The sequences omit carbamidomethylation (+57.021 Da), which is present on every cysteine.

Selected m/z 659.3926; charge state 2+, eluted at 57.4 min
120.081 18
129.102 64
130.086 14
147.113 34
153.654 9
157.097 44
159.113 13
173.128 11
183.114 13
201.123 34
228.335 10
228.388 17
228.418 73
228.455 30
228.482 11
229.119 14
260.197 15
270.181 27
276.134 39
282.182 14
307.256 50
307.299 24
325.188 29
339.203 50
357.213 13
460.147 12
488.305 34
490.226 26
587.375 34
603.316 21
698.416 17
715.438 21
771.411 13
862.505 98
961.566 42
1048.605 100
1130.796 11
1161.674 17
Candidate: GVISVFQVDLIK (confident)
Chemical formula: C62H104N14O17 | Calculated mass: 1316.7704 Da | Matched intensity: 70% | Bond coverage: 9 of 11 | Species: Ixodes ricinus | Neutral mass: 1316.771 Da
Peak labels: 1048.605 -> y9, 862.505 -> y7, 129.102 -> a2, 339.203 -> b4-H2O, 157.097 -> b2, 961.566 -> y8, 276.134 -> internal FQ, 587.375 -> y5, 147.113 -> y1, 488.305 -> y4, 201.123 -> internal IS, 270.181 -> b3, 490.226 -> internal FQVD, 715.438 -> y6, 120.081 -> immonium F, 1161.674 -> y10, 698.416 -> y6-NH3, 260.197 -> y2, 130.086 -> y1-NH3, 229.119 -> internal DL, 183.114 -> internal IS-H2O, 357.213 -> b4, 173.128 -> internal IS-CO

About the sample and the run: In terms of species, the sample is from Ixodes ricinus. Conditions of this sample: material: whole tick protein extract (pooled ticks). The sample was digested using trypsin. Setup: Q Exactive HF, HCD.